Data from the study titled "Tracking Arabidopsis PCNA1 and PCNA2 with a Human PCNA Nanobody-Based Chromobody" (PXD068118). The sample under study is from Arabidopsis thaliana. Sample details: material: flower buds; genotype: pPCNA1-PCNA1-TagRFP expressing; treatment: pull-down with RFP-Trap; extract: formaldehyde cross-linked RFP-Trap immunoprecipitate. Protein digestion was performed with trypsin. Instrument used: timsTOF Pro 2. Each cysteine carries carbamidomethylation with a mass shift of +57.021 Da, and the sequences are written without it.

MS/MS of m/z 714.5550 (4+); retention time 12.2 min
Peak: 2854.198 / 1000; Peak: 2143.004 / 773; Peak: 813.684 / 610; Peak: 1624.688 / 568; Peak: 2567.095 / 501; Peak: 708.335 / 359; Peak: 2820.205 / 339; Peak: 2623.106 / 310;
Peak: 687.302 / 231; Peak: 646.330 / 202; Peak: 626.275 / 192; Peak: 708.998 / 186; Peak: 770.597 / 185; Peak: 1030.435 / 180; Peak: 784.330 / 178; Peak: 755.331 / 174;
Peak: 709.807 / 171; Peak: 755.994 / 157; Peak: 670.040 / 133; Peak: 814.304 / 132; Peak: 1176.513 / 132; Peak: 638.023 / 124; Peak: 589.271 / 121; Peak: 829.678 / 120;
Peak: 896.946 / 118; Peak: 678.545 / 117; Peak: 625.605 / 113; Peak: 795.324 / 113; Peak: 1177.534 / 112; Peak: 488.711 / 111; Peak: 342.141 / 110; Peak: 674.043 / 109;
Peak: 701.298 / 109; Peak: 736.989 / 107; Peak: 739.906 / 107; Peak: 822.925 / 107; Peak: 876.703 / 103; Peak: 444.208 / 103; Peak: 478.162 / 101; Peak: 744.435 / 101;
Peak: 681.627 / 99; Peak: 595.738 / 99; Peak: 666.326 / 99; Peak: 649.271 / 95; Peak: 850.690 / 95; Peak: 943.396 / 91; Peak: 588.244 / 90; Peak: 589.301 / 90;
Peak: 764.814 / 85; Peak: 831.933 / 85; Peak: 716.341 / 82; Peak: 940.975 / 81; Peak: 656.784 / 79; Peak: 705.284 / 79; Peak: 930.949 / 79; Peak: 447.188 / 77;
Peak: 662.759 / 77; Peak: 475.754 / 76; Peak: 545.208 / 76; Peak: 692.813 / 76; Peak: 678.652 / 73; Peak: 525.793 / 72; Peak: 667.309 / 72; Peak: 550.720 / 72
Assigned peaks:
y12 1177.534
y12²⁺ 589.271
y20³⁺ 625.605
y22²⁺ 1030.435
y22³⁺ 687.302
y24³⁺ 755.331
y25³⁺ 784.330
y28 2623.106
b9 795.324
b12-NH3²⁺ 550.720
p-H2O⁴⁺ 709.807
p 2854.198
Proposed peptide: SGSGQSSGFGQHGSGSGQSSGFGQHESGSGK via the M+1 peak (prob. 0.45); alternatively SGSGQSSGFGQ(+0.98)HGSGSGQSSGFGQHESGSGK (prob. 0.10)
The 1 Da shift has two readings: isotope or deamidation.